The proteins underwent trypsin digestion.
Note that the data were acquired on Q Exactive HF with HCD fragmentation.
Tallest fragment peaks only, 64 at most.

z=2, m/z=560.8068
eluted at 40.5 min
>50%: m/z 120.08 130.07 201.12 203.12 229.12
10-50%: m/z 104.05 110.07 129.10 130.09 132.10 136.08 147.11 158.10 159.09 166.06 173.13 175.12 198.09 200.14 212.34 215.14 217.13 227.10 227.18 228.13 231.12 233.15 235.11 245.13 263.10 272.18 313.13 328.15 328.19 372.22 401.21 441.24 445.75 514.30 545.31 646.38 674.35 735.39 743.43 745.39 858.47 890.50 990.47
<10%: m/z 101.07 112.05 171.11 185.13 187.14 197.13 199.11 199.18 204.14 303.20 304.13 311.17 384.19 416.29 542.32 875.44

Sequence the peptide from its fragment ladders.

The precursor sits at m/z 560.8068 with charge 2+, so the neutral mass is 1119.599 Da.

With water plus a proton (19.018) as the starting point, the y ladder from the C-terminus reads:
y1 147.11: +128.09 = K
y2 204.14: +57.03 = G
y3 303.20: +99.06 = V
y4 416.29: +113.09 = L/I
y6 646.38: +230.09 = perhaps E + T, or M + V (order unknown)
y7 743.43: +97.05 = P
y8 890.50: +147.07 = F
MH+ - last y ion: 230.11 = perhaps E + T, or M + V (order unknown)

Reading, N- to C-terminus: (230.11 Da)FP(230.09 Da)LVGK (unresolved stretches are given as masses). I and L are not distinguished.

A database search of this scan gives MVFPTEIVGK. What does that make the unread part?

Gap 230.11 -> MV (230.109)
Gap 230.09 -> TE (230.090)
The whole peptide comes to 1119.600 Da, against 1119.599 measured.

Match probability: 0.99
Matched peaks:
147.11	y1+
204.14	y2+
303.20	y3+
416.29	y4+
646.38	y6+
743.43	y7+
372.22	y7++
890.50	y8+
445.75	y8++
231.12	b2+
129.10	y1-H2O+
130.09	y1-NH3+
203.12	a2+
328.15	int. PTE
441.24	int. PTEI
104.05	imm. M
120.08	imm. F